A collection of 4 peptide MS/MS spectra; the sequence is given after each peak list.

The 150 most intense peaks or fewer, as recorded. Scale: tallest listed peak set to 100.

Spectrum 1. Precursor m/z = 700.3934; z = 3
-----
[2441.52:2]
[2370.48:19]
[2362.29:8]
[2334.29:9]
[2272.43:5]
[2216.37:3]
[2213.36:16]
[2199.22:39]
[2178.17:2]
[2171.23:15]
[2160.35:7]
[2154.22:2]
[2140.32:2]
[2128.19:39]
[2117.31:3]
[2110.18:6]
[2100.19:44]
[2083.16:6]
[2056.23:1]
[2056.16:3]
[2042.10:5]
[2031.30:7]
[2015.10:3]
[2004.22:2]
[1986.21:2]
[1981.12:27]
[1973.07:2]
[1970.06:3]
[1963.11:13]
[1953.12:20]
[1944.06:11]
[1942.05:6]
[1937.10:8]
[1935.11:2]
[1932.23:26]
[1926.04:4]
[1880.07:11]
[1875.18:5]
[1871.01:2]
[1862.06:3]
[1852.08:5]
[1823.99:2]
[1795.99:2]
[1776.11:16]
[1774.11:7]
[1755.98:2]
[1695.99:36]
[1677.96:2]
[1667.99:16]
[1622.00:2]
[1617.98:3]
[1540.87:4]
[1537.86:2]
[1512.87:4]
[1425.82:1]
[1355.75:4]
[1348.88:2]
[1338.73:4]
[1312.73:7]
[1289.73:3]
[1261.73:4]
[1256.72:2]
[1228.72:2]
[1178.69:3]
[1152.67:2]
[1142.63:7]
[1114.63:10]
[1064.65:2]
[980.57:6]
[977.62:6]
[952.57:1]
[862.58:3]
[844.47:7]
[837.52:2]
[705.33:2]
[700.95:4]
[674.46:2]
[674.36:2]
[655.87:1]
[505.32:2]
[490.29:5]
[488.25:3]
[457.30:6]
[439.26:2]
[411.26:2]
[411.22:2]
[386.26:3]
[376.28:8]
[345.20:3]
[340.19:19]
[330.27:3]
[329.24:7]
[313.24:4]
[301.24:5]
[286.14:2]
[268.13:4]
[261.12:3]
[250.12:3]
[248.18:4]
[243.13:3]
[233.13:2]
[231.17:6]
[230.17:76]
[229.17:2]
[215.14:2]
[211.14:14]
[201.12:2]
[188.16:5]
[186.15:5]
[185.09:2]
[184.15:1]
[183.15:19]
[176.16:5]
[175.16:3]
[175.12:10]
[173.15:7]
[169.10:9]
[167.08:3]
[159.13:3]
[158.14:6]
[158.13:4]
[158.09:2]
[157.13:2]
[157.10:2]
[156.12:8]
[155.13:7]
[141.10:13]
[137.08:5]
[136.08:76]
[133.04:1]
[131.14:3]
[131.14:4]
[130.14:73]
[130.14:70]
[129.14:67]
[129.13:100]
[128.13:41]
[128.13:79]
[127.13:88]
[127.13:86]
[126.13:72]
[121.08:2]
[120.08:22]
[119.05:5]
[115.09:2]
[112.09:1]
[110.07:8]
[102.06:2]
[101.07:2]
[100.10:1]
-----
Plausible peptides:
1. [TMT6plex]-DK[TMT6plex]YNYIGLSQGNLR (prob. 0.90)
Matched peaks: y1 = 175.12; y6 = 674.36; y8 = 844.47; b1 = 345.20; b4^2 = 490.29; b5 = 1142.63; b7 = 1312.73; b8 = 1425.82; y1-17 = 158.09; a2 = 674.46; a3 = 837.52; a5 = 1114.63; Imm-Q = 101.07; Imm-R-17 = 112.09; Imm-Y = 136.08; cleaved tag = 230.17; reporter ion = 126.13; reporter ion = 127.13; reporter ion = 127.13; reporter ion = 128.13; reporter ion = 128.13; reporter ion = 129.13; reporter ion = 129.14; reporter ion = 130.14; reporter ion = 130.14; reporter ion = 131.14; reporter ion = 131.14; Imm-Y M+1 = 137.08; cleaved tag M+1 = 231.17

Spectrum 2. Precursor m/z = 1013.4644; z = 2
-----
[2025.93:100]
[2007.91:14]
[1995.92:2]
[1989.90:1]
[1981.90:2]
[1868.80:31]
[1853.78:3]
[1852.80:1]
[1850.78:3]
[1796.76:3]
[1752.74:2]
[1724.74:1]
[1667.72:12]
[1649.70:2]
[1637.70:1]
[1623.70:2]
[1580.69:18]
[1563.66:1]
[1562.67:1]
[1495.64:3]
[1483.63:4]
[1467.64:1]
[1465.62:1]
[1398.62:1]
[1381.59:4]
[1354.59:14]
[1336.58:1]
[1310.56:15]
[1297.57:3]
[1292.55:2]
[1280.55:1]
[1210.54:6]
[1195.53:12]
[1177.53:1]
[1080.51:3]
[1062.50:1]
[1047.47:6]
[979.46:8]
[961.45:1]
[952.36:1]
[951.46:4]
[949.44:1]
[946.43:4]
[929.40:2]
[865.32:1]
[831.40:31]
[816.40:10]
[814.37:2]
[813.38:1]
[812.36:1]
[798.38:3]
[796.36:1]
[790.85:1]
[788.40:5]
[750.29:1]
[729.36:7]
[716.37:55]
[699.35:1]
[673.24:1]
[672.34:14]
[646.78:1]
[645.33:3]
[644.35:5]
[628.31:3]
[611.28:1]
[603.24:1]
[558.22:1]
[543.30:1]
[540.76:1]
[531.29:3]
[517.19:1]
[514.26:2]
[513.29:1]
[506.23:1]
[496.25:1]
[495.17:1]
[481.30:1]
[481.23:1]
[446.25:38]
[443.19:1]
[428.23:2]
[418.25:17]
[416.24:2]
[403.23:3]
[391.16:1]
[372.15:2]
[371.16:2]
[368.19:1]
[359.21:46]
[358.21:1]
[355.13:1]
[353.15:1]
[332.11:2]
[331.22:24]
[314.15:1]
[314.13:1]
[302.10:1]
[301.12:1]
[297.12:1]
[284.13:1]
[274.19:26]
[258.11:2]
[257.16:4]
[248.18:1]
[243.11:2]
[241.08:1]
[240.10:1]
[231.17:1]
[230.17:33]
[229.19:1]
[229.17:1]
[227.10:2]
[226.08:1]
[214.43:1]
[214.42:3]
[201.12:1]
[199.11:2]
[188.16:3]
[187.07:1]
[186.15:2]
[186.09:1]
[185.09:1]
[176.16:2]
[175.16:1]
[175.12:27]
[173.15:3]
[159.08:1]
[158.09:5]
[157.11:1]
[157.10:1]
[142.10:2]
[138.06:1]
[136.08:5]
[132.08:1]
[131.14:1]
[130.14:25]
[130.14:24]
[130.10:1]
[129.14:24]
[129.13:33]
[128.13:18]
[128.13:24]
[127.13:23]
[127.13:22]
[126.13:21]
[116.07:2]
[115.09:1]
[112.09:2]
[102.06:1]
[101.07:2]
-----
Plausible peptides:
1. [TMT6plex]-ESPEGSYTDDANQEVR (prob. 0.99)
Matched peaks: y1 = 175.12; y2 = 274.19; y3 = 403.23; y4 = 531.29; y5 = 645.33; y6 = 716.37; y7 = 831.40; y8 = 946.43; y9 = 1047.47; y10 = 1210.54; y11 = 1297.57; y12 = 1354.59; y13 = 1483.63; y14 = 1580.69; y14^2 = 790.85; y15 = 1667.72; b1 = 359.21; b2 = 446.25; b3 = 543.30; b4 = 672.34; b5 = 729.36; b6 = 816.40; b7 = 979.46; b8 = 1080.51; b9 = 1195.53; b10 = 1310.56; b11 = 1381.59; b12 = 1495.64; b13 = 1623.70; b14 = 1752.74; y1-18 = 157.11; y1-17 = 158.09; y2-17 = 257.16; y4-17 = 514.26; y5-17 = 628.31; y6-17 = 699.35; y7-18 = 813.38; y7-17 = 814.37; y8-17 = 929.40; y11-17 = 1280.55; y12-18 = 1336.58; y13-18 = 1465.62; y14-18 = 1562.67; y15-18 = 1649.70; b2-18 = 428.23; b6-18 = 798.38; b7-18 = 961.45; b8-18 = 1062.50; b9-18 = 1177.53; b10-18 = 1292.55; a1 = 331.22; a2 = 418.25; a4 = 644.35; a6 = 788.40; a7 = 951.46; a12 = 1467.64; a14 = 1724.74; precursor = 2025.93; internal SP-28 = 157.10; internal EG-28 = 159.08; internal SP = 185.09; internal AN = 186.09; internal EG = 187.07; internal PE-28 = 199.11; internal PE = 227.10; internal QE-18 = 240.10; internal NQ = 243.11; internal QE = 258.11; internal PEG = 284.13; internal DAN = 301.12; internal DDA = 302.10; internal SPE = 314.13; internal ANQ = 314.15; internal TDD = 332.11; internal SPEG = 371.16; internal NQE = 372.15; internal ANQE = 443.19; internal YTDD = 495.17; Imm-Q = 101.07; Imm-E = 102.06; Imm-R-17 = 112.09; Imm-Y = 136.08; cleaved tag = 230.17; reporter ion = 126.13; reporter ion = 127.13; reporter ion = 127.13; reporter ion = 128.13; reporter ion = 128.13; reporter ion = 129.13; reporter ion = 129.14; reporter ion = 130.14; reporter ion = 130.14; reporter ion = 131.14; cleaved tag M+1 = 231.17

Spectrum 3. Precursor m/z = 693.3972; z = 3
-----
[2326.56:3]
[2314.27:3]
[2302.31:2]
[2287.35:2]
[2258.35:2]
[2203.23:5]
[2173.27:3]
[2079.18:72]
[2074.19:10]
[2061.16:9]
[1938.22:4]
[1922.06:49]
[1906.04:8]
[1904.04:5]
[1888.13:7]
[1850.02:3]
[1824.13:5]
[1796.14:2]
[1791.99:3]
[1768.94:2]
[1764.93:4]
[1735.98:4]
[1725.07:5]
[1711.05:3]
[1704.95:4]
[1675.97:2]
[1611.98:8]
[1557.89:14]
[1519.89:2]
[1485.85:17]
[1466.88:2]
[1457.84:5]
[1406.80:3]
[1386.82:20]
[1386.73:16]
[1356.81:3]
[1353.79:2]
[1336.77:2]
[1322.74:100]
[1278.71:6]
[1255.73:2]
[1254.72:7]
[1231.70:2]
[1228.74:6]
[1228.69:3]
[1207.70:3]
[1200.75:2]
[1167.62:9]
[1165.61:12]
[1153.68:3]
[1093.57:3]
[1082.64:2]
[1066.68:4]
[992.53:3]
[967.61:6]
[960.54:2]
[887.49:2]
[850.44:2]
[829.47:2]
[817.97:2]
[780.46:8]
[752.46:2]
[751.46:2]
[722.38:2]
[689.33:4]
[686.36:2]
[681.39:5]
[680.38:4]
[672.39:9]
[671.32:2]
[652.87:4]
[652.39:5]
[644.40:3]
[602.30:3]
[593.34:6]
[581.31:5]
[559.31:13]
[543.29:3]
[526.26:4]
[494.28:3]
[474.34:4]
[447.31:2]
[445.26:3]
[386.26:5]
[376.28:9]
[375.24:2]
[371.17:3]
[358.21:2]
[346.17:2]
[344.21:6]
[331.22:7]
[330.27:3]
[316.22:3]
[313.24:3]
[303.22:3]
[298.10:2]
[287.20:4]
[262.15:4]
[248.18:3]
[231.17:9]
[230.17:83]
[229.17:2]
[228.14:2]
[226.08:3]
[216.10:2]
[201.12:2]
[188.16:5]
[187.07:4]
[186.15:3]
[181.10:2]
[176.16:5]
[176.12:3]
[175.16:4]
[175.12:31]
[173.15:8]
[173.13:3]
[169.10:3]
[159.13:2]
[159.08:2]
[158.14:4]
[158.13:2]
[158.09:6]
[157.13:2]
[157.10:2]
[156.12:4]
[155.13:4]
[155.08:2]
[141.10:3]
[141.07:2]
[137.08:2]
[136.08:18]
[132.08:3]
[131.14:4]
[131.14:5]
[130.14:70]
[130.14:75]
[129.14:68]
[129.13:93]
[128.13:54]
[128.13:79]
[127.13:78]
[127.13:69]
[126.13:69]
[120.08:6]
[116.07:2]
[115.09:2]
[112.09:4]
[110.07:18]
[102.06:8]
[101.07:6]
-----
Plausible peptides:
1. [TMT6plex]-NTNIAQK[TMT6plex]QEAFSIR (prob. 0.90)
Matched peaks: y1 = 175.12; y3 = 375.24; y5 = 593.34; y6 = 722.38; y7 = 850.44; y8 = 1207.70; y10 = 1406.80; y11 = 1519.89; b1 = 344.21; b2 = 445.26; b3 = 559.31; b4 = 672.39; b7 = 1228.74; b8 = 1356.81; b9 = 1485.85; y1-17 = 158.09; y3-17 = 358.21; a1 = 316.22; a4 = 644.40; a7 = 1200.75; a9 = 1457.84; Imm-Q = 101.07; Imm-E = 102.06; Imm-R-17 = 112.09; Imm-F = 120.08; cleaved tag = 230.17; reporter ion = 126.13; reporter ion = 127.13; reporter ion = 127.13; reporter ion = 128.13; reporter ion = 128.13; reporter ion = 129.13; reporter ion = 129.14; reporter ion = 130.14; reporter ion = 130.14; reporter ion = 131.14; reporter ion = 131.14; y1 M+1 = 176.12; cleaved tag M+1 = 231.17

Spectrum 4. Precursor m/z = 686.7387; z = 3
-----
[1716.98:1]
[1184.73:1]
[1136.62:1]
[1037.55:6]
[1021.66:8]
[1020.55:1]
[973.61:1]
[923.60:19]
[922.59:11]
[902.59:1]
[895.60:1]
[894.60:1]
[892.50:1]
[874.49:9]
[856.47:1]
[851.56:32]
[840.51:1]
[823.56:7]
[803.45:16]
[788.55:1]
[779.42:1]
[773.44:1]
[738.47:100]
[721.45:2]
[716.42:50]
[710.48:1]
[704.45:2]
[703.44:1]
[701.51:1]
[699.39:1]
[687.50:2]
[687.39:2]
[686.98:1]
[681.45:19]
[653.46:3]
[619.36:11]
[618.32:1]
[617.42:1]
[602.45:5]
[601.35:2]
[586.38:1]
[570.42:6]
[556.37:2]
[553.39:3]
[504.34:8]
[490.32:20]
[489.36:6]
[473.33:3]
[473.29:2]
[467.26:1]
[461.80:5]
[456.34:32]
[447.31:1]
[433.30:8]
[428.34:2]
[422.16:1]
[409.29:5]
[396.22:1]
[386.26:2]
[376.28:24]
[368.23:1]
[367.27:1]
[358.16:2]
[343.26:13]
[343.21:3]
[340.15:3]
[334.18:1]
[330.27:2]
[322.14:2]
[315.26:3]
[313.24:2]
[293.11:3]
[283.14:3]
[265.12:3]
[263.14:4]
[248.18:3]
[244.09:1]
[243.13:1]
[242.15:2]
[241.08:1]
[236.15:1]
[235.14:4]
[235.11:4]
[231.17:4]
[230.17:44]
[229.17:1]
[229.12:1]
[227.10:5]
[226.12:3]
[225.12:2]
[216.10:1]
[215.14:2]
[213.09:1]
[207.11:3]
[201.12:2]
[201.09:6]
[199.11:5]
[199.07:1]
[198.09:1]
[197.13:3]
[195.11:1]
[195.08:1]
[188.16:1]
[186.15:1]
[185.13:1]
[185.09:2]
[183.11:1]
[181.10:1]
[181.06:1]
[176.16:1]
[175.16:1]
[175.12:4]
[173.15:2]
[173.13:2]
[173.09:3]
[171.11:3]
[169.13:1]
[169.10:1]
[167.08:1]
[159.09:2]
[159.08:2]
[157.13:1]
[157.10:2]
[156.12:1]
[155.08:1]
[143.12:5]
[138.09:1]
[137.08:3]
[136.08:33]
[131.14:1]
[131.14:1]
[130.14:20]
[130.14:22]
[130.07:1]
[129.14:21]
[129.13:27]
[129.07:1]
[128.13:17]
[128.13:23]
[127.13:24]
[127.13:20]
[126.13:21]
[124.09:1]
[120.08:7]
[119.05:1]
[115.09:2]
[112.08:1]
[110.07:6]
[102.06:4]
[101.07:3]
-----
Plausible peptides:
1. [TMT6plex]-LLPQGLAVYASPENK[TMT6plex] (prob. 0.99)
Matched peaks: y1 = 376.28; y2 = 490.32; y3 = 619.36; y4 = 716.42; y5 = 803.45; y6 = 874.49; y7 = 1037.55; y8 = 1136.62; b1 = 343.26; b2 = 456.34; b3 = 553.39; b4 = 681.45; b5 = 738.47; b6 = 851.56; b7 = 922.59; b8 = 1021.66; b9 = 1184.73; y2-17 = 473.29; y3-18 = 601.35; y4-17 = 699.39; y6-18 = 856.47; b5-17 = 721.45; a1 = 315.26; a2 = 428.34; a4 = 653.46; a5 = 710.48; a6 = 823.56; a7 = 894.60; internal GL-28 = 143.12; internal SP-28 = 157.10; internal LA-28 = 157.13; internal AS = 159.08; internal SP-18 = 167.08; internal GL = 171.11; internal SP = 185.09; internal LA = 185.13; internal PE-28 = 199.11; internal YA-28 = 207.11; internal EN-28 = 216.10; internal PQ = 226.12; internal PE = 227.10; internal YA = 235.11; internal VY-28 = 235.14; internal GLA = 242.15; internal EN = 244.09; internal VY = 263.14; internal PQG = 283.14; internal YAS = 322.14; internal AVY = 334.18; internal LPQG = 396.22; internal PQGLA = 467.26; Imm-Q = 101.07; Imm-E = 102.06; Imm-Y = 136.08; cleaved tag = 230.17; reporter ion = 126.13; reporter ion = 127.13; reporter ion = 127.13; reporter ion = 128.13; reporter ion = 128.13; reporter ion = 129.13; reporter ion = 129.14; reporter ion = 130.14; reporter ion = 130.14; reporter ion = 131.14; reporter ion = 131.14; Imm-Y M+1 = 137.08; cleaved tag M+1 = 231.17; internal VY-28 M+1 = 236.15; a7 M+1 = 895.60

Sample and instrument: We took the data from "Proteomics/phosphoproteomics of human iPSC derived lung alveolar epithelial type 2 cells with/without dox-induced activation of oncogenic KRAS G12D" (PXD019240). Species: Homo sapiens. Digestion of the proteins employed trypsin. Measurements were performed with Q Exactive HF-X as the instrument. Note that fragments of known charge are reported as if singly charged.